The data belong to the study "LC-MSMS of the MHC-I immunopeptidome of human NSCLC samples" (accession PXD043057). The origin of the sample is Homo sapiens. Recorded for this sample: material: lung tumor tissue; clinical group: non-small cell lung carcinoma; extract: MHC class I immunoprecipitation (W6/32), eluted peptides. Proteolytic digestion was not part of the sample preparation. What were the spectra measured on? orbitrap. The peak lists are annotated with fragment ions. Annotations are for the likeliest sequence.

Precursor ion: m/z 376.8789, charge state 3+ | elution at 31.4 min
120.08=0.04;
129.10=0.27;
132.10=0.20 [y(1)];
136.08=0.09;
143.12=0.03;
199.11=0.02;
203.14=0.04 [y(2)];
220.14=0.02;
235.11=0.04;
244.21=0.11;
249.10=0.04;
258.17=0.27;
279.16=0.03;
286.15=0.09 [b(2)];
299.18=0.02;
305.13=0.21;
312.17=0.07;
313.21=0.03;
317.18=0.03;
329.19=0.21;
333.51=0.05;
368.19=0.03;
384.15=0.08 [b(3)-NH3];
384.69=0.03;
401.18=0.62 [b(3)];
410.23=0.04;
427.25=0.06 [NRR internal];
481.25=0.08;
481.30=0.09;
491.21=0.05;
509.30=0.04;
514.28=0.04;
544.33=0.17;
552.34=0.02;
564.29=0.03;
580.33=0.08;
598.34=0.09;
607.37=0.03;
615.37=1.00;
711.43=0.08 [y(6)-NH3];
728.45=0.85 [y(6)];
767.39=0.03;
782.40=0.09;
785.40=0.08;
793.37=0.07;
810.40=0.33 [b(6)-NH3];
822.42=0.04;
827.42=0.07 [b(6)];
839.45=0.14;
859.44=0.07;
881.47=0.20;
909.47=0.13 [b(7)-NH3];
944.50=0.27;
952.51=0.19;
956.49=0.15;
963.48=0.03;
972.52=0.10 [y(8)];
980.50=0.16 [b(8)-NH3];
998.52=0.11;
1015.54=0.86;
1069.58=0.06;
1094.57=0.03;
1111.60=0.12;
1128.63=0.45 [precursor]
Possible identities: {"REDNRRVAL": "confident"}
Formula: C45H81N19O15 | Calculated monoisotopic mass: 1127.6160 Da | Protein's organism: Homo sapiens | Measured neutral mass: 1127.615 Da | Residues whose order the peaks leave open: N4-R6